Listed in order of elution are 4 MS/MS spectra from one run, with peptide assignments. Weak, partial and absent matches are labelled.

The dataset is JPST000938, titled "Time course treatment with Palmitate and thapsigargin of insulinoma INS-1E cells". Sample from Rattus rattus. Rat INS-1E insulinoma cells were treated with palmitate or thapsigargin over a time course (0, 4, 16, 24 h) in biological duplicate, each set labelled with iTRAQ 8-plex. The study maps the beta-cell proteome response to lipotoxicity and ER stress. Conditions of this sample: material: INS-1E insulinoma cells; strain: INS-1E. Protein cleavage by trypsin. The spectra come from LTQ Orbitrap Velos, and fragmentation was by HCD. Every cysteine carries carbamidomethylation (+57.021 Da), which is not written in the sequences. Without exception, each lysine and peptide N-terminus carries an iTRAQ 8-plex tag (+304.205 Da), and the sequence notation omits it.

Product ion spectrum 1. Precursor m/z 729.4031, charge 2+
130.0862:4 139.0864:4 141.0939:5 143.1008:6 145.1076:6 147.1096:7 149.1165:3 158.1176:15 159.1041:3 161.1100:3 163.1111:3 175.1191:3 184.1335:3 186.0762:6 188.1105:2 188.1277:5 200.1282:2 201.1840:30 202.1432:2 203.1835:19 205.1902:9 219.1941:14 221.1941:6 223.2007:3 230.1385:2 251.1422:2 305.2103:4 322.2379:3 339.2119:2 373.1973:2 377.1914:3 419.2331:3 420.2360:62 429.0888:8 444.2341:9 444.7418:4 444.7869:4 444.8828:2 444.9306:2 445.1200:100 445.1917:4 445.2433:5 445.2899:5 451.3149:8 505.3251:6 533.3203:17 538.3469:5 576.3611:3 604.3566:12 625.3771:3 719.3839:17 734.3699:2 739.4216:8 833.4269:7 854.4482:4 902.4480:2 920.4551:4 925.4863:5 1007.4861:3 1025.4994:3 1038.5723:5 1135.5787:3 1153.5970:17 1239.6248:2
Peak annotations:
| m/z | ion |
|---|---|
| 305.2103 | tag ion |
| 420.2360 | b(1)+ |
| 451.3149 | y(1)+ |
| 505.3251 | a(2)+ |
| 533.3203 | b(2)+ |
| 538.3469 | y(2)+ |
| 576.3611 | a(3)+ |
| 604.3566 | b(3)+ |
| 625.3771 | y(3)+ |
| 719.3839 | b(4)+ |
| 739.4216 | y(4)+ |
| 833.4269 | b(5)+ |
| 854.4482 | y(5)+ |
| 902.4480 | b(6)-H2O+ |
| 920.4551 | b(6)+ |
| 925.4863 | y(6)+ |
| 1007.4861 | b(7)+ |
| 1038.5723 | y(7)+ |
Best hit: DLAN(+0.98)NSSK (almost certain)
Formula: C47[13C]14H104N16[15N]2O22
Mass error: -4.6 ppm
Measured neutral mass: 1456.792 Da

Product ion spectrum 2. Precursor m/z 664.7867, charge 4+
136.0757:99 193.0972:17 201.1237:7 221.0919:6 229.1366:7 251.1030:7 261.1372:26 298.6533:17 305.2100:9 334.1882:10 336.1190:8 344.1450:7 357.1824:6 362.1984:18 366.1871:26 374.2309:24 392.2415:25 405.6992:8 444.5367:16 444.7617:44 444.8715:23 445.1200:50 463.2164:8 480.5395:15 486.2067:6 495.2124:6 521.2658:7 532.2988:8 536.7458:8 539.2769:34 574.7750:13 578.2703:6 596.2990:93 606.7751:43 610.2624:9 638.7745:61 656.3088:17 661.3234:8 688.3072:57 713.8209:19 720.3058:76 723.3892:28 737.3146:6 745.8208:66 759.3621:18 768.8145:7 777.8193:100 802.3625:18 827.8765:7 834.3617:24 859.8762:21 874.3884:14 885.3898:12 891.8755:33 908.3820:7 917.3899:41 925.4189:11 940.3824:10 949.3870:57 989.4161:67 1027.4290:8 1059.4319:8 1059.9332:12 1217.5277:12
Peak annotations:
| m/z | ion |
|---|---|
| 136.0757 | immonium Y |
| 193.0972 | internal GY-CO |
| 221.0919 | internal GY |
| 305.2100 | tag ion |
| 336.1190 | internal GYD |
| 344.1450 | internal DDL |
| 362.1984 | y(6)++ |
| 392.2415 | b(1)+ |
| 480.5395 | y(12)+++ |
| 521.2658 | b(2)-H2O+ |
| 532.2988 | b(3)-CH4SO+ |
| 539.2769 | b(2)+ |
| 596.2990 | b(3)+ |
| 610.2624 | y(10)++ |
| 638.7745 | y(11)++ |
| 720.3058 | y(12)++ |
| 723.3892 | y(6)+ |
| 759.3621 | b(4)+ |
| 768.8145 | y(13)-H2O++ |
| 777.8193 | y(13)++ |
| 834.3617 | y(14)++ |
| 874.3884 | b(5)+ |
| 891.8755 | y(15)++ |
| 925.4189 | b(6)-CH4SO+ |
| 940.3824 | y(16)-H2O++ |
| 949.3870 | y(16)++ |
| 989.4161 | b(6)+ |
| 1059.4319 | y(18)++ |
| 1059.9332 | y(18)++ 13C |
| 1217.5277 | b(8)+ |
Best hit: SM(+15.99)GYDDLDYGMM(+31.99)SDYGTARR (about even); SM(+15.99)GYDDLDYGM(+31.99)MSDYGTARR (less likely)
These differ only in where the modification sits.
Measured neutral mass: 2655.118 Da

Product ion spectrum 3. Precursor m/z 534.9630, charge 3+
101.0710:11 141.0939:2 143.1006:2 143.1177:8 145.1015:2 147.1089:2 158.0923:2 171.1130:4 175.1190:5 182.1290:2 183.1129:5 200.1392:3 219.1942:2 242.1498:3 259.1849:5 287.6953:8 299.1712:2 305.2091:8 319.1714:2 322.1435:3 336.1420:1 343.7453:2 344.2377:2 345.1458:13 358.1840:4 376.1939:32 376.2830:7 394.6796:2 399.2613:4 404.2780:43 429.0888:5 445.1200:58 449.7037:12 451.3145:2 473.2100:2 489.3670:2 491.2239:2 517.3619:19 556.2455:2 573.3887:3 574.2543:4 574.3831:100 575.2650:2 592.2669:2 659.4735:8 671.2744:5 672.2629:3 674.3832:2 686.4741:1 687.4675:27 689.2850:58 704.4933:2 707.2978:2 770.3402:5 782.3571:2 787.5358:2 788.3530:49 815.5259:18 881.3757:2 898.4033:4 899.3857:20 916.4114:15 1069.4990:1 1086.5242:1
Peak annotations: no assignments
Best hit: no peptide assigned
Measured neutral mass: 1601.867 Da

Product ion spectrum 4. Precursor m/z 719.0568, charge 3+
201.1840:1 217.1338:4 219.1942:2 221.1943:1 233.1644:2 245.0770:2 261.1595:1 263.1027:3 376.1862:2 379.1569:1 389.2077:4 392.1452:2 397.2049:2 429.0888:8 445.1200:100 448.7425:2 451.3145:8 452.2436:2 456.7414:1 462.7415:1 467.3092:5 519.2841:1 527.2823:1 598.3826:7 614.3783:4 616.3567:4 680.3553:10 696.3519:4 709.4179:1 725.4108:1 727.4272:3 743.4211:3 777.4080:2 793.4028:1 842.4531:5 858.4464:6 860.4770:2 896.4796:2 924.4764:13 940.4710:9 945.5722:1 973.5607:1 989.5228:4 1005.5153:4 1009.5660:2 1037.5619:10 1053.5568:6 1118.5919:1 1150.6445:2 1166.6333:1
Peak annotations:
| m/z | ion |
|---|---|
| 451.3145 | y(1)+ |
| 598.3826 | y(2)+ |
| 696.3519 | b(3)+ |
| 709.4179 | y(3)-H2O+ |
| 727.4272 | y(3)+ |
| 793.4028 | b(4)+ |
| 842.4531 | y(4)+ |
| 940.4710 | b(5)+ |
| 989.5228 | y(5)+ |
| 1053.5568 | b(6)+ |
| 1166.6333 | b(7)+ |
Best hit: M(+31.99)LDPFLLFDEFK (highly likely)
Formula: C88[13C]14H155N19[15N]2O27S
Mass error: -2.2 ppm
Measured neutral mass: 2154.149 Da